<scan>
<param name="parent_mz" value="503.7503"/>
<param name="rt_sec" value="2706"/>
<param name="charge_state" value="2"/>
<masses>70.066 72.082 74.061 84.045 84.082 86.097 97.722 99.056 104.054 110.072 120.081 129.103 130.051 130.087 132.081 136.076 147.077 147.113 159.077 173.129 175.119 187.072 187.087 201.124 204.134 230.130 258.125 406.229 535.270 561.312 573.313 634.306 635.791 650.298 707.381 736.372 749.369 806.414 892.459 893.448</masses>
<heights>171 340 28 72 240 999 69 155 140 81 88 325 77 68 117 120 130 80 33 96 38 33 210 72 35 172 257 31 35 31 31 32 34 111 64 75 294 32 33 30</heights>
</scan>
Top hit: AWVDETTGK - 99%
Modifications: none
Molecular formula: C44H67N11O16
Error: +9.3 ppm
Intensity explained: 41%
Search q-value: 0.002
Protein's organism: Nematostella vectensis
Precursor neutral mass: 1005.486 Da
Residues the ladder does not order: A1-W2
Assignments: immonium V at 72.082 | y1-H2O at 129.103 | y7 at 749.369 | b2 at 258.125 | immonium K-NH3 at 84.082 | a2 at 230.130 | y6 at 650.298 | y1 at 147.113 | immonium E-H2O at 84.045 | y1-NH3 at 130.087 | y5 at 535.270 | y2 at 204.134 | y4 at 406.229 | immonium T at 74.061

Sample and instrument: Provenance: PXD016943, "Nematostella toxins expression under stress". The sample analysed here came from Nematostella vectensis. Sample details: material: whole polyps (3 females pooled); strain: North Carolina population; treatment: control (20 °C, normal conditions). Protein cleavage by trypsin. Spectra were recorded on Q Exactive using HCD fragmentation.